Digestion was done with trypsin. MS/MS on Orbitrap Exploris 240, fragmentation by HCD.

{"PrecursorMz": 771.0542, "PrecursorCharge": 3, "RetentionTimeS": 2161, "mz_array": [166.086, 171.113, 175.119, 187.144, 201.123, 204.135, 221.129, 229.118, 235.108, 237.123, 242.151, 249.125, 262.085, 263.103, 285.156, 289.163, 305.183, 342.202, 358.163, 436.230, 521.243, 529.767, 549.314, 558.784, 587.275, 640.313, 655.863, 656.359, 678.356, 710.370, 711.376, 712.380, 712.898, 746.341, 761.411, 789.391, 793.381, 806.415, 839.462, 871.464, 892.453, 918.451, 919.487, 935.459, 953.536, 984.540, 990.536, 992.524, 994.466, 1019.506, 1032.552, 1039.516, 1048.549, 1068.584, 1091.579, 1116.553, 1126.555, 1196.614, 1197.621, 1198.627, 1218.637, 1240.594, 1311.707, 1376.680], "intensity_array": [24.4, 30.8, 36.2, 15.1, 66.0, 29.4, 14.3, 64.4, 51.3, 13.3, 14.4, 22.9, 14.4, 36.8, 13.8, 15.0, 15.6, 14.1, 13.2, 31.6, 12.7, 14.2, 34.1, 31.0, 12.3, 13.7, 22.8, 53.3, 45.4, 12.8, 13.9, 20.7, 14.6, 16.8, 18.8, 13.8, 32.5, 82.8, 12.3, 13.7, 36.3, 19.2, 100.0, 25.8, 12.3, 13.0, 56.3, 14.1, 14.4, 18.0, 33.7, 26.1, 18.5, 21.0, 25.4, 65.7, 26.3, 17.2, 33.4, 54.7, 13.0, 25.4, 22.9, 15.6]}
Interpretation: GLNM(ox)AATFIGNNTAIQELFNR - very strong
Mass error: -0.8 ppm; Bonds covered: 11 of 20; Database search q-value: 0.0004; Precursor neutral mass: 2310.141 Da; Order not fixed by the main ion series: G1-L2, M4-I9, G10-N12, A14-I15
Fragment assignments:
171.113 b2
175.119 y1
285.156 b3
289.163 y2
436.230 y3
549.314 y4
678.356 y5
789.391 y6-NH3
806.415 y6
871.464 b9-CH4SO
935.459 b9
990.536 y8
1091.579 y9
1376.680 y12